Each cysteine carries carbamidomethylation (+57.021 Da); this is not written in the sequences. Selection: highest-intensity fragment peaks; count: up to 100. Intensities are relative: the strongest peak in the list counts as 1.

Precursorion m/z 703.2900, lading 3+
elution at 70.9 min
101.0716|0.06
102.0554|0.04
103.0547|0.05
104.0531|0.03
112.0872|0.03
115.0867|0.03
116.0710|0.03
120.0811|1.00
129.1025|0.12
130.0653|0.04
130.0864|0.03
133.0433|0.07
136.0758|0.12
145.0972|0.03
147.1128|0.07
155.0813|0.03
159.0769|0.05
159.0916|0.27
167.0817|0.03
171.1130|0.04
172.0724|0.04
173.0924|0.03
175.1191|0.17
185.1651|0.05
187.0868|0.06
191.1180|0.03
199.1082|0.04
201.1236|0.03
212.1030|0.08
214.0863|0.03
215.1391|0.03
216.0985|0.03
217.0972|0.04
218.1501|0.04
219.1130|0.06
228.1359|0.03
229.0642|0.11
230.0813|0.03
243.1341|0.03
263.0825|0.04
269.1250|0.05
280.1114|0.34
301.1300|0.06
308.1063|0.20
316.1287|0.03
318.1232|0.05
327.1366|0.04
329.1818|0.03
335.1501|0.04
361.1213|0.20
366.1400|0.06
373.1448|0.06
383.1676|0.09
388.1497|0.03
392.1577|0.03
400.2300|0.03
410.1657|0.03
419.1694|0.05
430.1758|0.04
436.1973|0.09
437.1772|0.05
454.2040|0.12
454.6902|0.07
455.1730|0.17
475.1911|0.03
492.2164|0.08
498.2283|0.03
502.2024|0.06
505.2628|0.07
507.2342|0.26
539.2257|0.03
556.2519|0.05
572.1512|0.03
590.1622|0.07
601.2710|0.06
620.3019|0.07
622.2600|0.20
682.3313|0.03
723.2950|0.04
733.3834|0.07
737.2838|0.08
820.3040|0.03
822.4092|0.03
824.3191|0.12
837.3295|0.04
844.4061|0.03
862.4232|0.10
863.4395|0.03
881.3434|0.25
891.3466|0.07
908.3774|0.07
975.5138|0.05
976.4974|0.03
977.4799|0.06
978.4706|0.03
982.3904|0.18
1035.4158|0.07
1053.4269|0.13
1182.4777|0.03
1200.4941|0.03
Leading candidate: CFFPNGNAFATGSDDATCR 99%
Monoisotopic mass: 2106.8524 Da; Explained intensity: 58%; Backbone bonds with an ion: 15 of 18; Species: Homo sapiens; Residues the ladder does not order: C1-F2, P4-G6
Labelled peaks: 120.0811 -> immonium F, 280.1114 -> a2, 507.2342 -> y4, 881.3434 -> y8, 622.2600 -> y5, 308.1063 -> b2, 982.3904 -> y9, 455.1730 -> b3, 175.1191 -> y1, 1053.4269 -> y10, 454.2040 -> internal PNGNA, 824.3191 -> y7, 436.1973 -> y3, 383.1676 -> internal PNGN, 737.2838 -> y6, 212.1030 -> internal PN, 908.3774 -> b8, 891.3466 -> b8-NH3, 1035.4158 -> y10-H2O, 133.0433 -> a1, 219.1130 -> internal AF, 601.2710 -> internal PNGNAF, 318.1232 -> y2-NH3, 269.1250 -> internal PNG, 159.0769 -> internal TG, 419.1694 -> y3-NH3, 172.0724 -> internal NG, 723.2950 -> b6, 335.1501 -> y2, 837.3295 -> b7, 173.0924 -> internal AT, 1200.4941 -> y11, 191.1180 -> internal AF-CO, 112.0872 -> immonium R-NH3, 1182.4777 -> y11-H2O, 820.3040 -> b7-NH3, 155.0813 -> internal AT-H2O, 145.0972 -> internal AT-CO

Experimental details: This sample is of Homo sapiens origin. Note that fragmentation was by HCD.